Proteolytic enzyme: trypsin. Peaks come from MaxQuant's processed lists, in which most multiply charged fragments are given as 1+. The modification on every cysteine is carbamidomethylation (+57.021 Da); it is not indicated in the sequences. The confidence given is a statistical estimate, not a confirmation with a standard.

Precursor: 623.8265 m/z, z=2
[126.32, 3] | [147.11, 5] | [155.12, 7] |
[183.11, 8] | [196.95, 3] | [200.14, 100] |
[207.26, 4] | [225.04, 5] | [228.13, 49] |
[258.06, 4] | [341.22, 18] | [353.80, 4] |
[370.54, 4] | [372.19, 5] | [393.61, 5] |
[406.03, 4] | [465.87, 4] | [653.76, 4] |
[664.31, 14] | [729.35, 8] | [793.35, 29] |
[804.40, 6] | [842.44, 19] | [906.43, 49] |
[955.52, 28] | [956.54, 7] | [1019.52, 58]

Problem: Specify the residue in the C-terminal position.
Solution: It is lysine (K).

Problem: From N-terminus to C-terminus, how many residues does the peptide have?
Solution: The peptide is 10 residues long.

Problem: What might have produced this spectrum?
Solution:
1) NIIIEM[Oxidation]QNQK, probability 99%

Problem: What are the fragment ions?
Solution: 147.11 [y1], 664.31 [y5], 793.35 [y6], 906.43 [y7], 1019.52 [y8], 228.13 [b2], 341.22 [b3], 372.19 [y3-NH3], 729.35 [y6-CH4SO], 842.44 [y7-CH4SO], 955.52 [y8-CH4SO], 200.14 [a2]

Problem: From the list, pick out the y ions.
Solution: y1, y5, y6, y7 and y8.

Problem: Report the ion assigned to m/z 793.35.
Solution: That peak, m/z 793.35, is y6: the last 6 residues (EMQNQK), charge 1+.

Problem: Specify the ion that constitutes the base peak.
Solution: That peak, m/z 200.14, is a2: the first 2 residues (NI), charge 1+, minus CO.

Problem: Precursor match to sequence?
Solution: Theory gives m/z 623.8266; the error is then -0.2 ppm.